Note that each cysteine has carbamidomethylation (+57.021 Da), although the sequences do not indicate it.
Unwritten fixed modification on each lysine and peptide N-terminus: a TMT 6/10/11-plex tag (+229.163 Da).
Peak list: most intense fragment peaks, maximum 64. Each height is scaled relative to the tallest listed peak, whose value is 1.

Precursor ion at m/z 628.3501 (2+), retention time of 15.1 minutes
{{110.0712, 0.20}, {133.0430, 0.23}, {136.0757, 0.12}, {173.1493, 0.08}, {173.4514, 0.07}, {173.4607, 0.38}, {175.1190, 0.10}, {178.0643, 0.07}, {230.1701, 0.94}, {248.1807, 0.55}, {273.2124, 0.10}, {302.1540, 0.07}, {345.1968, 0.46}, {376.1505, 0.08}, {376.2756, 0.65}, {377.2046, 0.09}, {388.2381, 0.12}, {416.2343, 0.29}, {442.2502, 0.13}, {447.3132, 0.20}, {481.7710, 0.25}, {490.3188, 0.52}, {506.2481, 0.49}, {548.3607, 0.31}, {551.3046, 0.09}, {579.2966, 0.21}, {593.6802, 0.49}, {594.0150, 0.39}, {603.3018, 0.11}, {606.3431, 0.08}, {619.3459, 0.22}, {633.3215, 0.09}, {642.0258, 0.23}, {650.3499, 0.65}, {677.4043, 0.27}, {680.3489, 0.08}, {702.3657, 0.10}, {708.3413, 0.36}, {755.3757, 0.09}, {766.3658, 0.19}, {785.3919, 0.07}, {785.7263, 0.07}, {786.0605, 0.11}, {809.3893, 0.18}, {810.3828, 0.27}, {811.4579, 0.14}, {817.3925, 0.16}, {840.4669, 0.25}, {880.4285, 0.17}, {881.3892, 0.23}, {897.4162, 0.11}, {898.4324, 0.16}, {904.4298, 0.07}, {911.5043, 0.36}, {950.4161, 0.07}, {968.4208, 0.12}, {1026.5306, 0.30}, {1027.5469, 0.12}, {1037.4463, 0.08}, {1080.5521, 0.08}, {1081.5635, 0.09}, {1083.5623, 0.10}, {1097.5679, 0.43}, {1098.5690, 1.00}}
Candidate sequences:
1) DAYETAK - 0.99
Modifications: only the fixed ones
Theoretical neutral mass: 1254.6862 Da
Error: -0.4 ppm
Share of listed intensity explained: 36%
Taxon: Homo sapiens
Interpreted peaks: immonium Y 136.08, whole tag 230.17, b(1) 345.20, y(1) 376.28, a(2) 388.24, b(2) 416.23, y(2) 447.31, y(3) 548.36, a(3) 551.30, b(3) 579.30, p-18^2+ 619.35, y(4) 677.40, a(4) 680.35, b(4) 708.34, b(5) 809.39, y(5) 840.47, b(6) 880.43, y(6) 911.50

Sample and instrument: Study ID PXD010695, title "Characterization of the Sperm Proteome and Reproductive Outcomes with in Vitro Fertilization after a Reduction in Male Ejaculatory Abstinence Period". Organism: Homo sapiens. Sample conditions: material: sperm from semen; clinical group: normal. The enzyme used for digestion was trypsin. Spectra were recorded on Orbitrap Fusion using HCD fragmentation.